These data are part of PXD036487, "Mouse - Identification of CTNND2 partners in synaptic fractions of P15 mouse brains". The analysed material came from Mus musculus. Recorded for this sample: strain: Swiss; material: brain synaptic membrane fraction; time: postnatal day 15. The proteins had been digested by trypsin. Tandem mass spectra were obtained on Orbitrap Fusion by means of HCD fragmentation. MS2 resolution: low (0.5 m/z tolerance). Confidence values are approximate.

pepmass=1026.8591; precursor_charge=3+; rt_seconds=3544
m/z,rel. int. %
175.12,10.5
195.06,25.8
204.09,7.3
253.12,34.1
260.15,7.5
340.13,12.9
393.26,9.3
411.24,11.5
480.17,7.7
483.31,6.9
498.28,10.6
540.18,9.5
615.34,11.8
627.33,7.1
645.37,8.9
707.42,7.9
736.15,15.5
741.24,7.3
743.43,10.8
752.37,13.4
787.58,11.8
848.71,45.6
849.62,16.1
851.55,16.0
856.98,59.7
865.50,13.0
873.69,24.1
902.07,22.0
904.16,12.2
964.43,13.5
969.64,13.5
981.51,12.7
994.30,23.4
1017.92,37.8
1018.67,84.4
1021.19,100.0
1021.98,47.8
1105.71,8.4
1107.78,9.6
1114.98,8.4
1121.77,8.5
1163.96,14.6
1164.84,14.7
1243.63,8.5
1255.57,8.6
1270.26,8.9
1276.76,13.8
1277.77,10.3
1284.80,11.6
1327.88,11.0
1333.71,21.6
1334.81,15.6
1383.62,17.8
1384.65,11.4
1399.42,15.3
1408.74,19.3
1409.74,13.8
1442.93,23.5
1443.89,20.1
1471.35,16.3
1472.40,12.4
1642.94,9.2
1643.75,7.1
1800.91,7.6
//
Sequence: HGSGSGGPDLVQYQPQHGPGLSAPQGLAPLR, probability 99%
Monoisotopic mass: 3077.5431 Da
Error: +4.0 ppm
Share of listed intensity explained: 50%
Cleavages seen: 16 of 30
Protein match: Protein bassoon (Bsn, O88737)
Protein positions: 2120-2150
Stretches of unproven order: G4-G6, P8-D9, Y13-Q14, P19-A23, P24-L30
Assignments: 175.12 y1; 195.06 b2; 483.31 b6; 540.18 b7; 736.15 y15++; 741.24 b15++; 743.43 b23+++; 752.37 b9; 848.71 y17++; 851.55 y8; 865.50 b10; 873.69 b17++; 902.07 b18++; 964.43 b11; 981.51 y30+++; 994.30 y19++; 1021.19 prec-H2O+++; 1105.71 b23-H2O++ or y11-NH3; 1107.78 y21++; 1114.98 b23++; 1163.96 y22++; 1255.57 b13 or b26++; 1270.26 y24++; 1276.76 y13; 1277.77 y13 isotope; 1333.71 y14; 1334.81 y14 isotope; 1383.62 b14; 1384.65 b14 isotope; 1399.42 y28++; 1442.93 y29++; 1471.35 y30++